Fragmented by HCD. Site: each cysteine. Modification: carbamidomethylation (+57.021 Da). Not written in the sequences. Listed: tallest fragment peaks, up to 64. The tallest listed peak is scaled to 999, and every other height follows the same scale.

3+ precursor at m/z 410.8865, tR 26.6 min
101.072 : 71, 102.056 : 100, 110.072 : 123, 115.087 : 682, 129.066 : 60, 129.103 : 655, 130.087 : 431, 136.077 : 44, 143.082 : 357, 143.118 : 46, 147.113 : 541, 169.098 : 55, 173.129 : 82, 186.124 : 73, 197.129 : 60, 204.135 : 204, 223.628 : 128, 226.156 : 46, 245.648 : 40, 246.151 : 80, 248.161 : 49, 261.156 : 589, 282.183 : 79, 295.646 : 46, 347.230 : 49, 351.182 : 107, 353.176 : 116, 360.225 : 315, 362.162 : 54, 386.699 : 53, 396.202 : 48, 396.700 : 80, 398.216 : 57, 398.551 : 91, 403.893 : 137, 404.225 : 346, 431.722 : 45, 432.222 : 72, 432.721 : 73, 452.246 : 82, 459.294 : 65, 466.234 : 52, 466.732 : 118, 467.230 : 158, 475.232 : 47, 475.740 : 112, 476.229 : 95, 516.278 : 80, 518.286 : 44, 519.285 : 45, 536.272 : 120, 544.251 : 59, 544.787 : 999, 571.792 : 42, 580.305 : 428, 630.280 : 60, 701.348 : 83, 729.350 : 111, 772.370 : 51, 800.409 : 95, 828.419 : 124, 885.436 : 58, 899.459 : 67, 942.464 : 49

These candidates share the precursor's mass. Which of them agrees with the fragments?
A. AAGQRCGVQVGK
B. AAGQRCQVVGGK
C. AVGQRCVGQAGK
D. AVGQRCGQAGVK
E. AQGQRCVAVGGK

Choice B (AAGQRCQVVGGK).

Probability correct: 99%
Ions assigned:
147.113: y1
204.135: y2
261.156: y3
360.225: y4
459.294: y5
452.246: y8++
516.278: y9++
544.787: y10++
580.305: y11++
143.082: b2
129.103: y1-H2O
130.087: y1-NH3
186.124: y2-H2O
536.272: y10-NH3++
571.792: y11-NH3++
115.087: a2
129.066: int AG
101.072: imm(Q)